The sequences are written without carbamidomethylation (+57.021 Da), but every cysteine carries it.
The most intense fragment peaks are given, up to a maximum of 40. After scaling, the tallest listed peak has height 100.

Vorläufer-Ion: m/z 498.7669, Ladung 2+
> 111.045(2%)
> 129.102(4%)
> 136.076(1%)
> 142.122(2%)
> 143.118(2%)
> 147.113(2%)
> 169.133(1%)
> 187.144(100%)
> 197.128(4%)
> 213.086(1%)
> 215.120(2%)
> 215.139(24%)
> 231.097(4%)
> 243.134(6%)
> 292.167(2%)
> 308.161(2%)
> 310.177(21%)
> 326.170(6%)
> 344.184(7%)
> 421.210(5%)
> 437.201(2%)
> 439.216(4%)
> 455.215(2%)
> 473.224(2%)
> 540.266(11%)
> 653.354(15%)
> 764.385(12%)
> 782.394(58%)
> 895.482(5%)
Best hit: TLELTQ[Deamidated]YK - very strong
Mods: deamidation on Q6; Monoisotopic mass: 995.5175 Da; Explained intensity: 96%; From protein: Microtubule-associated tumor suppressor 1 (MTUS1, Q9ULD2); Position in protein: 902-909; Order taken from the database: none
Matched peaks:
- y1-H2O, 129.102
- Y immonium, 136.076
- y1, 147.113
- a2, 187.144
- b2-H2O, 197.128
- int TQ[Deamidated]-H2O, 213.086
- b2, 215.139
- int TQ[Deamidated], 231.097
- int LE, 243.134
- y2-H2O, 292.167
- y2, 310.177
- b3-H2O, 326.170
- b3, 344.184
- y3-H2O, 421.210
- y3, 439.216
- int ELTQ[Deamidated], 473.224
- y4, 540.266
- y5, 653.354
- y6-H2O, 764.385
- y6, 782.394
- y7, 895.482

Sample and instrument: The sample analysed here came from Homo sapiens. Digestion was done with trypsin. The experiment used HCD for fragmentation.